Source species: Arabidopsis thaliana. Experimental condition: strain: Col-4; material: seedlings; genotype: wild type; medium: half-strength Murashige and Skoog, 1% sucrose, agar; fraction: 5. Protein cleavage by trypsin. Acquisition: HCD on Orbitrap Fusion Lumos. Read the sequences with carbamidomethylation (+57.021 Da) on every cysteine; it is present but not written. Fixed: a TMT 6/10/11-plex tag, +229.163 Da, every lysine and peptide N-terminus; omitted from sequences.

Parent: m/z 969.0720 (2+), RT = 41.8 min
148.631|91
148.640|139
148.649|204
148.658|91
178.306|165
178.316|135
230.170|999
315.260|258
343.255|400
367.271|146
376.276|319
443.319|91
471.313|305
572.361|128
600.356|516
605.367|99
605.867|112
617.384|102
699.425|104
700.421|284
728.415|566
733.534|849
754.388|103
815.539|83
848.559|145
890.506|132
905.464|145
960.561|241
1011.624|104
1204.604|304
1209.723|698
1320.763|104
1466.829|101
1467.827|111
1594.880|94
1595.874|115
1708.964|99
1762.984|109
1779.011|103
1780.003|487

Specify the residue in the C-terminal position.
Lysine, K.

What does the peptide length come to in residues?
10 residues long.

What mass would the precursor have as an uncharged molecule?
The calculation (m/z − 1.00728) × 2 returns 1936.129 Da.

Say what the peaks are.
376.28  y1
733.53  y2
848.56  y3
1011.62  y4
1209.72  y6
605.37  y6++
1466.83  y8
1594.88  y9
343.26  b1
471.31  b2
600.36  b3
728.42  b4
1204.60  b8
1320.76  y7-NH3
315.26  a1
443.32  a2
572.36  a3
700.42  a4
960.56  precursor-NH3++
230.17  whole tag
605.87  y6++ 13C
1467.83  y8 13C
1595.87  y9 13C

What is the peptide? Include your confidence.
LQEQPTYDKK (prob. 0.99)

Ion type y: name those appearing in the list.
y1, y2, y3, y4, y6, y8 and y9.

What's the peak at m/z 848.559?
m/z 848.559 is identified as y3, representing the last 3 residues (DKK), charge 1+.

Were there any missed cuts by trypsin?
Missed cleavage count: 1; located after K9.